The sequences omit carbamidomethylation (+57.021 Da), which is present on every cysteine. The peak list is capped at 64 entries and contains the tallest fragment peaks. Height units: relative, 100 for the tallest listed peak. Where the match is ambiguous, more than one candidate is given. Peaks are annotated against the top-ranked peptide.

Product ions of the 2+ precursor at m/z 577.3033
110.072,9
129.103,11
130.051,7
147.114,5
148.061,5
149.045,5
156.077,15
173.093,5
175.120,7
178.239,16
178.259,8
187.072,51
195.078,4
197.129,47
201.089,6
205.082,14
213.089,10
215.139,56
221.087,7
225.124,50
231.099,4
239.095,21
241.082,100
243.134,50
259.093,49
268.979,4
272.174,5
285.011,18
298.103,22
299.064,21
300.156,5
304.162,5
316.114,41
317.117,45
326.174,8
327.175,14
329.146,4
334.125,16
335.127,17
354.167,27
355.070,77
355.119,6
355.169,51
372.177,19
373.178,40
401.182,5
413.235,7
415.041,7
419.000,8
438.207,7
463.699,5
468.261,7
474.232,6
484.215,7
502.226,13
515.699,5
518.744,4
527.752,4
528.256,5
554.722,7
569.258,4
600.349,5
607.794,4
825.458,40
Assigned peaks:
- a2, 173.093
- y1, 175.120
- b2, 201.089
- y2, 272.174
- b3, 329.146
- y7++, 413.235
- y8-H2O++, 468.261
- y5, 600.349
- y7, 825.458
Sequence: AEQPQQVTPR 50% or anything else 50%
Observed mass: 1152.592 Da

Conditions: The sample under study is from Moorella thermoacetica ATCC 39073. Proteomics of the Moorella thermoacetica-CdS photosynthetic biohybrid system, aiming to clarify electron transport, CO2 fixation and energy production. Conditions of this sample: strain: ATCC 39073. Cleavage enzyme: trypsin. Note that the data were acquired on Orbitrap Fusion Lumos with HCD fragmentation.